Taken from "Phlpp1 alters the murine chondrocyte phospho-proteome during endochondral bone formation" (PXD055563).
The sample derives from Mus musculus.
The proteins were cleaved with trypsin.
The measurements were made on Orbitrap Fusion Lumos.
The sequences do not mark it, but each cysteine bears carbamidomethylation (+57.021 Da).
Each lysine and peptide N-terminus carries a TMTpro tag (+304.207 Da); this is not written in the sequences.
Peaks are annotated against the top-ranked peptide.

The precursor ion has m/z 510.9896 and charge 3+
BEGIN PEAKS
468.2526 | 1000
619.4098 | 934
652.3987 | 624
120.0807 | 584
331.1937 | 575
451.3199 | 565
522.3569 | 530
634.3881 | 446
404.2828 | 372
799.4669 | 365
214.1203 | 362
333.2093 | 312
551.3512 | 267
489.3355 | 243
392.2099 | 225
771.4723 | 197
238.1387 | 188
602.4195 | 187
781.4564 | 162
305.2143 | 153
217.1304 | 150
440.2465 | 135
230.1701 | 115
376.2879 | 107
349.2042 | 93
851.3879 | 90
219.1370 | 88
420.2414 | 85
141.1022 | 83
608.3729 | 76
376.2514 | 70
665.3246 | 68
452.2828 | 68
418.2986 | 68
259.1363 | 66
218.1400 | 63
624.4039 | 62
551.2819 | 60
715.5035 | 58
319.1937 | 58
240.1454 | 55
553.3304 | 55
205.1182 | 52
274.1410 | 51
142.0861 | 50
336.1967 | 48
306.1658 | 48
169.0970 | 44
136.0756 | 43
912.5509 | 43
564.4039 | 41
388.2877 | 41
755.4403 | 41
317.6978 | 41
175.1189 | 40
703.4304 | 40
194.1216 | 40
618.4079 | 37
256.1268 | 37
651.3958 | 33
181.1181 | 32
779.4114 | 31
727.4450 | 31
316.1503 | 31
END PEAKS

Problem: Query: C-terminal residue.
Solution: K = lysine.

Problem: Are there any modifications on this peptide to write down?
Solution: No reportable modification.

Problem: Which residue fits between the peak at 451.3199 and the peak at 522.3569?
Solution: Gap of 71.0370 observed, consistent with residue mass 71.0371 for alanine (A).

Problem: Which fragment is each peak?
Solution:
- 451.3199: y1+
- 522.3569: y2+
- 619.4098: y3+
- 404.2828: b1+
- 551.3512: b2+
- 652.3987: b3+
- 799.4669: b4+
- 912.5509: b5+
- 634.3881: b3-H2O+
- 781.4564: b4-H2O+
- 376.2879: a1+
- 624.4039: a3+
- 771.4723: a4+
- 141.1022: internal PA-CO
- 169.0970: internal PA
- 120.0807: immonium F
- 305.2143: tag ion

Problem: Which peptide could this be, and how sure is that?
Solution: VFTFLPAK (confident)

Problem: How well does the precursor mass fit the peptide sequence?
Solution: The computed m/z is 510.9895; the error is therefore +0.2 ppm.

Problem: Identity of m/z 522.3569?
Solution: m/z 522.3569 is due to y2+, that is, the last 2 residues (AK), charge 1+.

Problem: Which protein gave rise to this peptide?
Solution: F-box only protein 22 (Fbxo22, Q78JE5), residues 32 to 39.

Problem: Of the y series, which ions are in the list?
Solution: y1, y2 and y3.